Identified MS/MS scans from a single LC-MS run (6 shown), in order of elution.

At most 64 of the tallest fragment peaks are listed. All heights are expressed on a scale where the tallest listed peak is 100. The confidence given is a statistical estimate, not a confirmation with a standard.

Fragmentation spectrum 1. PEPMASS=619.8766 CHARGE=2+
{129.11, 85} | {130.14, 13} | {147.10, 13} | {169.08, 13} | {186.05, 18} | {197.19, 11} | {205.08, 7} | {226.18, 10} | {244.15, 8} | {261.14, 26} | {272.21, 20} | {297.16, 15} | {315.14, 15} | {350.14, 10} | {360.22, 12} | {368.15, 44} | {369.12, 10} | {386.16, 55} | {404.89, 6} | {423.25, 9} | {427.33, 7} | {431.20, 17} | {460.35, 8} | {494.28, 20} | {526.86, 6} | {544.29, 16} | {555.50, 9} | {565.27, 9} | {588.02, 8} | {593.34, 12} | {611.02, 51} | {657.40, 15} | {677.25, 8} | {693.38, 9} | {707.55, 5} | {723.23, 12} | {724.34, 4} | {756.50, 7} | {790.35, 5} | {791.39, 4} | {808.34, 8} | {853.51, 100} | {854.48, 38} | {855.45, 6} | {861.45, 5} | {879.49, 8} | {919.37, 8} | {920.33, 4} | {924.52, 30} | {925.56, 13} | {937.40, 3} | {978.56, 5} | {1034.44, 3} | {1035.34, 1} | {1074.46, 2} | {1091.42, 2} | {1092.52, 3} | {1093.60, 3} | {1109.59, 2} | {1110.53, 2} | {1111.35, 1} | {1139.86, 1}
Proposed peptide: EGKAPVILAVNK
Confidence in the match: 99%
Mods: none; Elemental formula: C56H99N15O16; Error: -0.6 ppm; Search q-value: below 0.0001; Order taken from the database: none
Labelled peaks:
{129.11, 85} y1-H2O+ | {130.14, 13} n/a | {147.10, 13} y1+ | {169.08, 13} b2-H2O+ | {186.05, 18} n/a | {197.19, 11} n/a | {205.08, 7} n/a | {226.18, 10} n/a | {244.15, 8} y2-NH3+ | {261.14, 26} y2+ | {272.21, 20} n/a | {297.16, 15} b3-H2O+ | {315.14, 15} b3+ | {350.14, 10} n/a | {360.22, 12} y3+ | {368.15, 44} b4-H2O+ | {369.12, 10} n/a | {386.16, 55} b4+ | {404.89, 6} b8++ | {423.25, 9} n/a | {427.33, 7} y8++ | {431.20, 17} y4+ | {460.35, 8} n/a | {494.28, 20} n/a | {526.86, 6} y10++ | {544.29, 16} y5+ | {555.50, 9} y11++ | {565.27, 9} b6-NH3+ | {588.02, 8} n/a | {593.34, 12} n/a | {611.02, 51} precursor-H2O++ | {657.40, 15} y6+ | {677.25, 8} n/a | {693.38, 9} n/a | {707.55, 5} n/a | {723.23, 12} n/a | {724.34, 4} n/a | {756.50, 7} y7+ | {790.35, 5} b8-H2O+ | {791.39, 4} n/a | {808.34, 8} b8+ | {853.51, 100} y8+ | {854.48, 38} y8+ iso1 | {855.45, 6} n/a | {861.45, 5} b9-H2O+ | {879.49, 8} b9+ | {919.37, 8} n/a | {920.33, 4} n/a | {924.52, 30} y9+ | {925.56, 13} y9+ iso1 | {937.40, 3} n/a | {978.56, 5} b10+ | {1034.44, 3} n/a | {1035.34, 1} n/a | {1074.46, 2} n/a | {1091.42, 2} n/a | {1092.52, 3} b11+ | {1093.60, 3} n/a | {1109.59, 2} n/a | {1110.53, 2} n/a | {1111.35, 1} n/a | {1139.86, 1} n/a

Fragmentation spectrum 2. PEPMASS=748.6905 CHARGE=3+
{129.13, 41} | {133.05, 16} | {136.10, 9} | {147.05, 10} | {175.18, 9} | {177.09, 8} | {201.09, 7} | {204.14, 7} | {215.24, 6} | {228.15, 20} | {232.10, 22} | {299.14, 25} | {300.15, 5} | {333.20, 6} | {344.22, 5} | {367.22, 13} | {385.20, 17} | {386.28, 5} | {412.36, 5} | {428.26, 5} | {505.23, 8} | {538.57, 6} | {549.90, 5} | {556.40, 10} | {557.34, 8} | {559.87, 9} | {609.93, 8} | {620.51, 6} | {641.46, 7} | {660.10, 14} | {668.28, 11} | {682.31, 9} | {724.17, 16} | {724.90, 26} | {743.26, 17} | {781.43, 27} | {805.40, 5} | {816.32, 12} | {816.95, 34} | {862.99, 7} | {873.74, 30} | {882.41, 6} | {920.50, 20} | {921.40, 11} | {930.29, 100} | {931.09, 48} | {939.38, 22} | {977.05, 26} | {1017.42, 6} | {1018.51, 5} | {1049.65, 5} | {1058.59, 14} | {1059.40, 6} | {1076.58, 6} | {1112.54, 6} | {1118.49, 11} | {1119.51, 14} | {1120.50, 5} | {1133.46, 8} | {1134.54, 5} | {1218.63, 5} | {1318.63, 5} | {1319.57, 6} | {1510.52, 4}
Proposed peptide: KYIDDVFTEGHGTLYASDGR
Confidence in the match: 99%
Mods: none; Elemental formula: C99H146N26O34; Error: +0.1 ppm; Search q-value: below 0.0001; Order taken from the database: F7-E9, A16-D18
Labelled peaks:
{129.13, 41} n/a | {133.05, 16} n/a | {136.10, 9} imm. Y | {147.05, 10} b2++ | {175.18, 9} y1+ | {177.09, 8} n/a | {201.09, 7} n/a | {204.14, 7} n/a | {215.24, 6} n/a | {228.15, 20} n/a | {232.10, 22} y2+ | {299.14, 25} n/a | {300.15, 5} n/a | {333.20, 6} n/a | {344.22, 5} n/a | {367.22, 13} n/a | {385.20, 17} n/a | {386.28, 5} n/a | {412.36, 5} n/a | {428.26, 5} n/a | {505.23, 8} y5+ | {538.57, 6} n/a | {549.90, 5} n/a | {556.40, 10} b9++ | {557.34, 8} n/a | {559.87, 9} n/a | {609.93, 8} n/a | {620.51, 6} n/a | {641.46, 7} n/a | {660.10, 14} n/a | {668.28, 11} y6+ | {682.31, 9} y13++ or b12++ | {724.17, 16} n/a | {724.90, 26} n/a | {743.26, 17} n/a | {781.43, 27} y7+ | {805.40, 5} y15++ | {816.32, 12} n/a | {816.95, 34} n/a | {862.99, 7} y16++ | {873.74, 30} n/a | {882.41, 6} y8+ | {920.50, 20} y17++ | {921.40, 11} n/a | {930.29, 100} n/a | {931.09, 48} n/a | {939.38, 22} y9+ | {977.05, 26} y18++ | {1017.42, 6} n/a | {1018.51, 5} n/a | {1049.65, 5} y19-H2O++ | {1058.59, 14} y19++ | {1059.40, 6} n/a | {1076.58, 6} y10+ | {1112.54, 6} n/a | {1118.49, 11} n/a | {1119.51, 14} n/a | {1120.50, 5} n/a | {1133.46, 8} y11+ | {1134.54, 5} y11+ iso1 | {1218.63, 5} n/a | {1318.63, 5} n/a | {1319.57, 6} n/a | {1510.52, 4} y14+

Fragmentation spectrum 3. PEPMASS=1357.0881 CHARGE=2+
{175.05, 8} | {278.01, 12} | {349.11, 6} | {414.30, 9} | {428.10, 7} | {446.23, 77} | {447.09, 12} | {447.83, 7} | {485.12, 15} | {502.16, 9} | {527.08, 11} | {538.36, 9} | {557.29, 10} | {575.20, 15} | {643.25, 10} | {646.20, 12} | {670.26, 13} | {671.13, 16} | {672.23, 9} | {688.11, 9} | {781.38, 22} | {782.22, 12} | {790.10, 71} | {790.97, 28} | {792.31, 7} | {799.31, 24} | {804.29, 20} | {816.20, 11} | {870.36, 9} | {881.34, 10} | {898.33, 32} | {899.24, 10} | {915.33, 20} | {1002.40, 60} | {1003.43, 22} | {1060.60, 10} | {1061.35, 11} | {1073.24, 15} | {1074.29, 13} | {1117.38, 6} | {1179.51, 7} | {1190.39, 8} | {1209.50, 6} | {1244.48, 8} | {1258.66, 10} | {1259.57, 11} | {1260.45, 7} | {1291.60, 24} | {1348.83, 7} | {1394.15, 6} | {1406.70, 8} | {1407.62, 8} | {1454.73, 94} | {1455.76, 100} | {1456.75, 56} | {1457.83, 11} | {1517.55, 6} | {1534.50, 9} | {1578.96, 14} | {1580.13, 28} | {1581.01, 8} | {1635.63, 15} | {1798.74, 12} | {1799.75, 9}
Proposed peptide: TGDNNWQVYTQDSSDPTGTAEPAMK
Confidence in the match: 99%
Mods: none; Elemental formula: C113H169N31O45S; Error: +0.3 ppm; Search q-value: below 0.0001; Order taken from the database: T1-N5, P16-T17, G18-T19, M24-K25
Labelled peaks:
{175.05, 8} n/a | {278.01, 12} y2+ | {349.11, 6} y3+ | {414.30, 9} n/a | {428.10, 7} y4-H2O+ | {446.23, 77} y4+ | {447.09, 12} y4+ iso1 | {447.83, 7} n/a | {485.12, 15} b5-NH3+ | {502.16, 9} b5+ | {527.08, 11} n/a | {538.36, 9} n/a | {557.29, 10} y5-H2O+ | {575.20, 15} y5+ | {643.25, 10} n/a | {646.20, 12} y6+ | {670.26, 13} b6-H2O+ | {671.13, 16} b6-NH3+ | {672.23, 9} b6-NH3+ iso1 | {688.11, 9} b6+ | {781.38, 22} n/a | {782.22, 12} n/a | {790.10, 71} n/a | {790.97, 28} n/a | {792.31, 7} n/a | {799.31, 24} b7-NH3+ | {804.29, 20} y8+ | {816.20, 11} b7+ | {870.36, 9} n/a | {881.34, 10} n/a | {898.33, 32} b8-NH3+ | {899.24, 10} b8-NH3+ iso1 | {915.33, 20} b8+ | {1002.40, 60} y10+ | {1003.43, 22} y10+ iso1 | {1060.60, 10} n/a | {1061.35, 11} b9-NH3+ | {1073.24, 15} n/a | {1074.29, 13} n/a | {1117.38, 6} y11+ | {1179.51, 7} b10+ | {1190.39, 8} n/a | {1209.50, 6} n/a | {1244.48, 8} n/a | {1258.66, 10} n/a | {1259.57, 11} n/a | {1260.45, 7} n/a | {1291.60, 24} y13+ | {1348.83, 7} n/a | {1394.15, 6} n/a | {1406.70, 8} y14+ | {1407.62, 8} y14+ iso1 | {1454.73, 94} n/a | {1455.76, 100} n/a | {1456.75, 56} n/a | {1457.83, 11} n/a | {1517.55, 6} y15-NH3+ | {1534.50, 9} y15+ | {1578.96, 14} n/a | {1580.13, 28} n/a | {1581.01, 8} n/a | {1635.63, 15} y16+ | {1798.74, 12} y17+ | {1799.75, 9} y17+ iso1

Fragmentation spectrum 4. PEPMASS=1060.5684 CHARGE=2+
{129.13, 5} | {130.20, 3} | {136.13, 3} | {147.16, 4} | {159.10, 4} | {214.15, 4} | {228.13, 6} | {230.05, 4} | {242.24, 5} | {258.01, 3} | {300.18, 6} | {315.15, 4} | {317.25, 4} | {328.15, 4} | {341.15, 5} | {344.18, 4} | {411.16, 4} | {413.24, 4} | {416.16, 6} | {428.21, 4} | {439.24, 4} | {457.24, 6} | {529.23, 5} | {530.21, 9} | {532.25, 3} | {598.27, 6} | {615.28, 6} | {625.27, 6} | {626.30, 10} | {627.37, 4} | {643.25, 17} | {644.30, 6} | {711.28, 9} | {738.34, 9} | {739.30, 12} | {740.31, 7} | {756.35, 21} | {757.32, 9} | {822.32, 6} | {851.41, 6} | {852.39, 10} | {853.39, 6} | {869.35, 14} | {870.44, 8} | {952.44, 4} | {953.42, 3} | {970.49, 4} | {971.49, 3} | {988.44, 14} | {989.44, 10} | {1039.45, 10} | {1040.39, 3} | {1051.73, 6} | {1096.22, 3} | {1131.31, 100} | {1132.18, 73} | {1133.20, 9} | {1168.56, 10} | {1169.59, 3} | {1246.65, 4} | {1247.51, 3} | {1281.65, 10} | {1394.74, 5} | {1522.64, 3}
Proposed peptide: QLVEQQILESIQGSGTYVK
Confidence in the match: 90%
Mods: none; Elemental formula: C93H154N24O32; Error: +2.9 ppm; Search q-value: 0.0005; Order taken from the database: Q1-L2, E4-Q5, I7-E9, S10-Q12, G13-V18
Labelled peaks:
{129.13, 5} y1-H2O+ | {130.20, 3} n/a | {136.13, 3} imm. Y | {147.16, 4} y1+ | {159.10, 4} n/a | {214.15, 4} a2+ | {228.13, 6} y2-H2O+ | {230.05, 4} n/a | {242.24, 5} b2+ | {258.01, 3} n/a | {300.18, 6} n/a | {315.15, 4} n/a | {317.25, 4} n/a | {328.15, 4} n/a | {341.15, 5} b3+ | {344.18, 4} n/a | {411.16, 4} n/a | {413.24, 4} n/a | {416.16, 6} n/a | {428.21, 4} n/a | {439.24, 4} n/a | {457.24, 6} n/a | {529.23, 5} n/a | {530.21, 9} n/a | {532.25, 3} n/a | {598.27, 6} b5+ | {615.28, 6} n/a | {625.27, 6} n/a | {626.30, 10} n/a | {627.37, 4} n/a | {643.25, 17} n/a | {644.30, 6} n/a | {711.28, 9} y7+ | {738.34, 9} n/a | {739.30, 12} n/a | {740.31, 7} n/a | {756.35, 21} n/a | {757.32, 9} n/a | {822.32, 6} n/a | {851.41, 6} n/a | {852.39, 10} n/a | {853.39, 6} n/a | {869.35, 14} n/a | {870.44, 8} n/a | {952.44, 4} n/a | {953.42, 3} n/a | {970.49, 4} n/a | {971.49, 3} n/a | {988.44, 14} n/a | {989.44, 10} n/a | {1039.45, 10} y10+ | {1040.39, 3} y10+ iso1 | {1051.73, 6} n/a | {1096.22, 3} n/a | {1131.31, 100} n/a | {1132.18, 73} n/a | {1133.20, 9} n/a | {1168.56, 10} y11+ or b10+ | {1169.59, 3} n/a | {1246.65, 4} n/a | {1247.51, 3} n/a | {1281.65, 10} y12+ or b11+ | {1394.74, 5} y13+ | {1522.64, 3} y14+

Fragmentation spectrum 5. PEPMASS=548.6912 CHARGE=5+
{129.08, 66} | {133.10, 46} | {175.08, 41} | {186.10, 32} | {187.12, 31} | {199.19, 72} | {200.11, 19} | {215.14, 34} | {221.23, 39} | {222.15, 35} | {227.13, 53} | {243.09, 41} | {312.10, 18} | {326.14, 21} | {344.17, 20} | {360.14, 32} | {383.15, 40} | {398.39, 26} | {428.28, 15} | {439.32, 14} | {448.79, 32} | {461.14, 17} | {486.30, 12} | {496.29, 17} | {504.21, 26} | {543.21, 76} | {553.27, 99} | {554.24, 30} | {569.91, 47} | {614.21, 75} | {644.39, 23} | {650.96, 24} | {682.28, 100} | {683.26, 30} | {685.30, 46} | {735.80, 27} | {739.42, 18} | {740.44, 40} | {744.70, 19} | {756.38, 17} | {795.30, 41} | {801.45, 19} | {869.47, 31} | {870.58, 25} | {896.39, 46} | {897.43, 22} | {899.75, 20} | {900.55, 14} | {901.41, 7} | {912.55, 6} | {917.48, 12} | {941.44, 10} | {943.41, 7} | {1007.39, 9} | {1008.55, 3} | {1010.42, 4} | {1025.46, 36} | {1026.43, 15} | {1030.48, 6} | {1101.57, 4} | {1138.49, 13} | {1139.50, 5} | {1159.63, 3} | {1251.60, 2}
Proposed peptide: KAIDDAAAGKPFDTSLLETLEGLAHR
Confidence in the match: 99%
Mods: none; Elemental formula: C120H195N33O40; Error: -1.6 ppm; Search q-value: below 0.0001; Order taken from the database: K1-D4, G9-K10, P11-D13, T14-S15
Labelled peaks:
{129.08, 66} n/a | {133.10, 46} n/a | {175.08, 41} y1+ | {186.10, 32} n/a | {187.12, 31} n/a | {199.19, 72} n/a | {200.11, 19} n/a | {215.14, 34} n/a | {221.23, 39} n/a | {222.15, 35} n/a | {227.13, 53} n/a | {243.09, 41} n/a | {312.10, 18} y2+ | {326.14, 21} n/a | {344.17, 20} n/a | {360.14, 32} n/a | {383.15, 40} y3+ | {398.39, 26} n/a | {428.28, 15} b4+ | {439.32, 14} n/a | {448.79, 32} y8++ | {461.14, 17} n/a | {486.30, 12} n/a | {496.29, 17} y4+ | {504.21, 26} n/a | {543.21, 76} b5+ | {553.27, 99} y5+ | {554.24, 30} y5+ iso1 | {569.91, 47} y10++ | {614.21, 75} b6+ | {644.39, 23} n/a | {650.96, 24} b13++ | {682.28, 100} y6+ | {683.26, 30} y6+ iso1 | {685.30, 46} b7+ | {735.80, 27} b15-H2O++ | {739.42, 18} n/a | {740.44, 40} n/a | {744.70, 19} b15++ | {756.38, 17} b8+ | {795.30, 41} y7+ | {801.45, 19} b16++ | {869.47, 31} n/a | {870.58, 25} n/a | {896.39, 46} y8+ | {897.43, 22} y8+ iso1 | {899.75, 20} y16++ | {900.55, 14} n/a | {901.41, 7} n/a | {912.55, 6} n/a | {917.48, 12} n/a | {941.44, 10} b10+ | {943.41, 7} n/a | {1007.39, 9} y9-H2O+ | {1008.55, 3} y9-H2O+ iso1 | {1010.42, 4} a11+ | {1025.46, 36} y9+ | {1026.43, 15} y9+ iso1 | {1030.48, 6} n/a | {1101.57, 4} n/a | {1138.49, 13} y10+ | {1139.50, 5} y10+ iso1 | {1159.63, 3} n/a | {1251.60, 2} y11+

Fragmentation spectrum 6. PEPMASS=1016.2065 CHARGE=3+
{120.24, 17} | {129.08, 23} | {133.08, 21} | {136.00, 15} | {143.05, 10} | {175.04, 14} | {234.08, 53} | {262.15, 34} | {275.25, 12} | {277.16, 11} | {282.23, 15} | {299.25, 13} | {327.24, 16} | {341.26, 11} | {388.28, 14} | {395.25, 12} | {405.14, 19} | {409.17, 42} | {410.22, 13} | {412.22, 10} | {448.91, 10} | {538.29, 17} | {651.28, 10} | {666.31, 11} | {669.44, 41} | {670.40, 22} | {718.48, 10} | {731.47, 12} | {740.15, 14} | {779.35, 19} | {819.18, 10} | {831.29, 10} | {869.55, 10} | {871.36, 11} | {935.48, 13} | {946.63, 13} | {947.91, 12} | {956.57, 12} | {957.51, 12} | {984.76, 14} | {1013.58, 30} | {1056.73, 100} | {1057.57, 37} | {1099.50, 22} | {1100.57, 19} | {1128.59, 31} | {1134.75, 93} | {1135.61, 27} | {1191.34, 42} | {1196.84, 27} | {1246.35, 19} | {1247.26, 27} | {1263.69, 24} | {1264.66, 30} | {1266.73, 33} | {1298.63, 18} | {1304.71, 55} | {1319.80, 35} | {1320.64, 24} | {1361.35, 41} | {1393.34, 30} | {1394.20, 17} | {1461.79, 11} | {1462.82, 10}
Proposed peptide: NFFEQLGVPTHLSDYGLDGSSIPALLKK
Confidence in the match: 90%
Mods: none; Elemental formula: C140H216N34O42; Error: +5.4 ppm; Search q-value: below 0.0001; Order taken from the database: N1-F2, G7-V8, P9-T10, H11-D14, G16-L17, S21-I22, P23-L25
Labelled peaks:
{120.24, 17} n/a | {129.08, 23} y1-H2O+ | {133.08, 21} n/a | {136.00, 15} imm. Y | {143.05, 10} n/a | {175.04, 14} n/a | {234.08, 53} a2+ | {262.15, 34} b2+ | {275.25, 12} y2+ | {277.16, 11} n/a | {282.23, 15} n/a | {299.25, 13} n/a | {327.24, 16} n/a | {341.26, 11} n/a | {388.28, 14} y3+ | {395.25, 12} n/a | {405.14, 19} n/a | {409.17, 42} b3+ | {410.22, 13} b3+ iso1 | {412.22, 10} n/a | {448.91, 10} n/a | {538.29, 17} b4+ | {651.28, 10} n/a | {666.31, 11} b5+ | {669.44, 41} y6+ | {670.40, 22} y6+ iso1 | {718.48, 10} n/a | {731.47, 12} y14++ | {740.15, 14} n/a | {779.35, 19} b6+ | {819.18, 10} n/a | {831.29, 10} n/a | {869.55, 10} y8+ | {871.36, 11} n/a | {935.48, 13} b8+ | {946.63, 13} n/a | {947.91, 12} n/a | {956.57, 12} y9+ | {957.51, 12} y18++ | {984.76, 14} n/a | {1013.58, 30} y10+ | {1056.73, 100} y20++ | {1057.57, 37} n/a | {1099.50, 22} n/a | {1100.57, 19} n/a | {1128.59, 31} y11+ | {1134.75, 93} y22++ | {1135.61, 27} n/a | {1191.34, 42} y23++ | {1196.84, 27} n/a | {1246.35, 19} y24-H2O++ | {1247.26, 27} n/a | {1263.69, 24} n/a | {1264.66, 30} b24-H2O++ | {1266.73, 33} n/a | {1298.63, 18} y13+ | {1304.71, 55} n/a | {1319.80, 35} y25++ | {1320.64, 24} n/a | {1361.35, 41} n/a | {1393.34, 30} y26++ | {1394.20, 17} n/a | {1461.79, 11} y14+ | {1462.82, 10} y14+ iso1

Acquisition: Peptides were generated by digestion with trypsin. Instrument: Orbitrap Fusion, HCD. The fragment scans are low resolution (about ±0.5 m/z).